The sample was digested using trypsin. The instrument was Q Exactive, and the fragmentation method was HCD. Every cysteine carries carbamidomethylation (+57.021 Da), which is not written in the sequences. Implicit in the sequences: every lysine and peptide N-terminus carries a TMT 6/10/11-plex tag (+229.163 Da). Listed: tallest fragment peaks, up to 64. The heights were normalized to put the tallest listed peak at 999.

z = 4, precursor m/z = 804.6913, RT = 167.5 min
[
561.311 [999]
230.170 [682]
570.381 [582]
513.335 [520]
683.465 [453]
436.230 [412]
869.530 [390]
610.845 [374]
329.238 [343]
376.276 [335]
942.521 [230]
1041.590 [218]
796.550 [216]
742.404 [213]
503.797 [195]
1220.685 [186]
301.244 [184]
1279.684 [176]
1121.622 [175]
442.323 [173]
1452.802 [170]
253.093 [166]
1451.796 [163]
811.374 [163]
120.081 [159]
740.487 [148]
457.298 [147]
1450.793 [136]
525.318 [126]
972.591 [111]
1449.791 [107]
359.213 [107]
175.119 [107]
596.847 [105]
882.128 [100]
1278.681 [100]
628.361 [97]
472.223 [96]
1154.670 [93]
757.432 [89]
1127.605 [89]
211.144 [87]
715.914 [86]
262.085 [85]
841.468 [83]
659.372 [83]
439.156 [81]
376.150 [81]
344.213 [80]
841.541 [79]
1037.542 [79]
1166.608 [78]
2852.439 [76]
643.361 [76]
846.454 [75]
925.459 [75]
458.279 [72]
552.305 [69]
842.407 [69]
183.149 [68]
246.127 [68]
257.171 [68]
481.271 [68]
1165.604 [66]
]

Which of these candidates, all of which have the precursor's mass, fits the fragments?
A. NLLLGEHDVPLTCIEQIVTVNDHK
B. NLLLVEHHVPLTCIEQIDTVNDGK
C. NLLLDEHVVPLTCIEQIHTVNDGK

A. Compare the matched b and y ions: 23 for A, 5 for B and 5 for C.

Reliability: 99%
Annotation: 376.276 = y1, 513.335 = y2, 257.171 = y2^2+, 628.361 = y3, 742.404 = y4, 841.468 = y5, 942.521 = y6, 1041.590 = y7, 1154.670 = y8, 344.213 = b1, 457.298 = b2, 570.381 = b3, 683.465 = b4, 740.487 = b5, 869.530 = b6, 503.797 = b7^2+, 1121.622 = b8, 561.311 = b8^2+, 1220.685 = b9, 610.845 = b9^2+, 659.372 = b10^2+, 715.914 = b11^2+, 846.454 = b13^2+, 1165.604 = y18-NH3^2+, 552.305 = b8-H2O^2+, 757.432 = b12-H2O^2+, 183.149 = internal-PL-CO, 211.144 = internal-PL, 253.093 = internal-HD, 262.085 = internal-TC, 439.156 = internal-GEHD, 472.223 = internal-PLTC, 230.170 = whole tag